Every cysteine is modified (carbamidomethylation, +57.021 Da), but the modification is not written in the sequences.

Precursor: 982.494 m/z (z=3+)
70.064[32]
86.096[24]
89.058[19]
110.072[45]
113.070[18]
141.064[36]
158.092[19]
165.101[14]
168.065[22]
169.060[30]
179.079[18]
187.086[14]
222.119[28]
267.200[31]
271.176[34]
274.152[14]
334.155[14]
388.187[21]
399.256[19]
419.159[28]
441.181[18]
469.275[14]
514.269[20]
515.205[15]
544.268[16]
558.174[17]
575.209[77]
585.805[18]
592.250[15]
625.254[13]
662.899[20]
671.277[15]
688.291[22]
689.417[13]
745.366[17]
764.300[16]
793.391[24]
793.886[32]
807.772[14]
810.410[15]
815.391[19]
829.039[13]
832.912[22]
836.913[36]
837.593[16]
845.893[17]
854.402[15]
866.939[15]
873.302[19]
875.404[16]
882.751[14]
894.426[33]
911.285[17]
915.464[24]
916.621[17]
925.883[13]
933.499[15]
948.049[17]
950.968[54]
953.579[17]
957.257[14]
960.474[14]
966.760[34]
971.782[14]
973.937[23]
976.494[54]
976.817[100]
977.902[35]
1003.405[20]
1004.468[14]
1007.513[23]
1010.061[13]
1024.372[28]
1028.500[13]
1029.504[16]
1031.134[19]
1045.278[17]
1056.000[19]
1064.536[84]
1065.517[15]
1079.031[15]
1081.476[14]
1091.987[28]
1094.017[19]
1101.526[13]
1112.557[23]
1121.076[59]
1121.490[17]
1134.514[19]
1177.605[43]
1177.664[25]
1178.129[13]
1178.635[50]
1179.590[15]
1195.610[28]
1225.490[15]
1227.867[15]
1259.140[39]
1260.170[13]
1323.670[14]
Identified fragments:
parent-NH3^3: 976.817
y20^2: 1064.536
b5-NH3: 575.209
y21^2: 1121.076
y18^2: 950.968
parent-H2O^3: 976.494
immonium H: 110.072
y22^2: 1177.605
y23^2: 1259.140
y16^2: 836.913
y2-NH3: 271.176
y17^2: 894.426
y15^2+i: 793.886
immonium P: 70.064
b2-NH3: 169.060
y11: 1195.610
immonium L/I: 86.096
y15^2: 793.391
y21-NH3^2: 1112.557
y19^2: 1007.513
b6-NH3: 688.291
a2: 158.092
b20^2: 1094.017
b9-NH3+i: 1029.504
b16-H2O^2: 866.939
y9: 933.499
y24^2: 1323.670
b9-NH3: 1028.500
Peptide matches: {"QGNEYLINLIDSPGHVDFSSEVTAALR": "confident, 99%"}
Modifications: none; Molecular formula: C129H201N35O44; Monoisotopic mass: 2944.4567 Da; Explained intensity: 43%; Bond coverage: 13 of 26; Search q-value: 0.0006; From protein: Elongation factor 2 (L484_016271, W9R0F3); Protein positions: 132-158

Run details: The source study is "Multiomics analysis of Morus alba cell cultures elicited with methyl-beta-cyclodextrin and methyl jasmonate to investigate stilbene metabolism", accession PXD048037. This sample is of Morus alba origin. Experimental condition: material: suspension culture cells; extract: total protein, phenol extraction, tryptic digest. Digestion of the proteins employed trypsin. Instrument = 6550 iFunnel Q-TOF LC/MS; fragmentation = CID.